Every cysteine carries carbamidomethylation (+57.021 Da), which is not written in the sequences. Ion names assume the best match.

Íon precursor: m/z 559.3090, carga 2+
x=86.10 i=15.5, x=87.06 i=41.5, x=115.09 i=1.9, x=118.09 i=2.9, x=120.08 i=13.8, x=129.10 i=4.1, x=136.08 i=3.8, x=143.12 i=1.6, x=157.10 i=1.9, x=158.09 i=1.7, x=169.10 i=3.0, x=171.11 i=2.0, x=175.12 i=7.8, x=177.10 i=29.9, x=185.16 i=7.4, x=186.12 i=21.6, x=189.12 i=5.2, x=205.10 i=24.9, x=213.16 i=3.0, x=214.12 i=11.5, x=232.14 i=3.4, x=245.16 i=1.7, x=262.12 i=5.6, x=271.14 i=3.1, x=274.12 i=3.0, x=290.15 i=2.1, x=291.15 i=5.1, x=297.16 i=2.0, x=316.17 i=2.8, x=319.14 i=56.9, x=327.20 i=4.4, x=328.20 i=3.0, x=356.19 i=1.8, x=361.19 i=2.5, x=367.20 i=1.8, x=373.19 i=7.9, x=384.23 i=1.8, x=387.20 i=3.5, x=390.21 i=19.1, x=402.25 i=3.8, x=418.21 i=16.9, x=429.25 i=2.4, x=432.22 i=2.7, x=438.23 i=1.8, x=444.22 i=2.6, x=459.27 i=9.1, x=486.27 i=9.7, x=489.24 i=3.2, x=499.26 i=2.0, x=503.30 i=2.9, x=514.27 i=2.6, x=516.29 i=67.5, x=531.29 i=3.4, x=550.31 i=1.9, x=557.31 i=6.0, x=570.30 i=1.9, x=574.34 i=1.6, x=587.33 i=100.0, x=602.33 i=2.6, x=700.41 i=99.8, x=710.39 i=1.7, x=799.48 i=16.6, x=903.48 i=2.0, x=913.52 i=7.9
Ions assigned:
* 86.10 = L/I immonium
* 87.06 = N immonium
* 120.08 = F immonium
* 143.12 = int GL-28
* 158.09 = y(1)-17
* 171.11 = int GL
* 175.12 = y(1)
* 177.10 = a(2)
* 185.16 = int VL-28
* 186.12 = int NV-28
* 205.10 = b(2)
* 213.16 = int VL
* 214.12 = int NV
* 232.14 = y(2)
* 262.12 = int FN
* 291.15 = a(3)
* 319.14 = b(3)
* 327.20 = int NVL
* 328.20 = y(3)-17
* 361.19 = int FNV
* 390.21 = a(4)
* 402.25 = y(4)
* 418.21 = b(4)
* 459.27 = y(5)
* 499.26 = y(6)-17
* 503.30 = a(5)
* 514.27 = b(5)-17
* 516.29 = y(6)
* 531.29 = b(5)
* 550.31 = prec-18(2+)
* 570.30 = y(7)-17
* 574.34 = a(6)
* 587.33 = y(7)
* 602.33 = b(6)
* 700.41 = y(8)
* 799.48 = y(9)
* 913.52 = y(10)
Candidates, best first:
- GFNVLAGGGLGR | secure, 99%
Molecular formula: C49H80N16O14
Share of listed intensity explained: 88%
Backbone bonds with an ion: 9 of 11
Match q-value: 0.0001
Taxon: Synechocystis sp.
Neutral mass: 1116.603 Da
Residues the ladder does not order: G1-F2, G9-L10

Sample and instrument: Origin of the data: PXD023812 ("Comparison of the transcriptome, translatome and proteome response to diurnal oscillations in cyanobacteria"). Material from Synechocystis sp. PCC 6803 substr. GT-I was analysed. Sample details: strain: PCC 6803 substrain GT-I; material: cells; medium: BG-11; setting: turbidostat photobioreactor, artificial day-night light regime, 7% CO2. Proteins were digested with trypsin. Setup: Q Exactive HF, HCD.